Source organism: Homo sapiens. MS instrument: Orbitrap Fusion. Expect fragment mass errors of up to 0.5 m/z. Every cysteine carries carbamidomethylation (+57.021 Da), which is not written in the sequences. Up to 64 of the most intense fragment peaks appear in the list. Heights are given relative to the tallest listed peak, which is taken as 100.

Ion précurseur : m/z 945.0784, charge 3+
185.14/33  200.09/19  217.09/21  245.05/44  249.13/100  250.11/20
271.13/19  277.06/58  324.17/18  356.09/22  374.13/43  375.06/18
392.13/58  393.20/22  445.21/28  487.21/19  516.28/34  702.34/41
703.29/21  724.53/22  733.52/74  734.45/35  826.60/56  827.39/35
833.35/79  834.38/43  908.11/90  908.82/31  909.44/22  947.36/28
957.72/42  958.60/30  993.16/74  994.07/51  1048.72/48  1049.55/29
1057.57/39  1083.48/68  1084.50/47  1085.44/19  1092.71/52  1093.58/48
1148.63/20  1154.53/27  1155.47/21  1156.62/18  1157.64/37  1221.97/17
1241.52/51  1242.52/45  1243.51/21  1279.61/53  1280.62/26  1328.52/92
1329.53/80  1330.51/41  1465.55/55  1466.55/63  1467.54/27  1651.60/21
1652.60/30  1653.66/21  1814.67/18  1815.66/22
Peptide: FEDEEAQAVYWHSSAHIMGEAMER(+10) - 0.99
Molecular formula: C116[13C]6H175N29[15N]4O41S2
Precursor error: -0.5 ppm
Bonds covered: 17 of 23
Protein: Threonine--tRNA ligase 1, cytoplasmic (TARS1, P26639)
Location: 144-167
Taxon: Homo sapiens
Fragment ions:
mz,ion
185.14,y1
249.13,a2
277.06,b2
374.13,b3-H2O
392.13,b3
393.20,b3 13C
445.21,y3
516.28,y4
702.34,y6
703.29,y6 13C
724.53,y13-H2O++ or b19-H2O+++
733.52,y13++
826.60,y14++
833.35,y7
834.38,y7 13C
908.11,y15++
957.72,y16++
993.16,y17++
1083.48,y9
1084.50,y9 13C
1092.71,y19++
1154.53,y10
1155.47,y10 13C
1221.97,y21++
1241.52,y11
1242.52,y11 13C
1328.52,y12
1329.53,y12 13C
1465.55,y13
1466.55,y13 13C
1651.60,y14
1814.67,y15
1815.66,y15 13C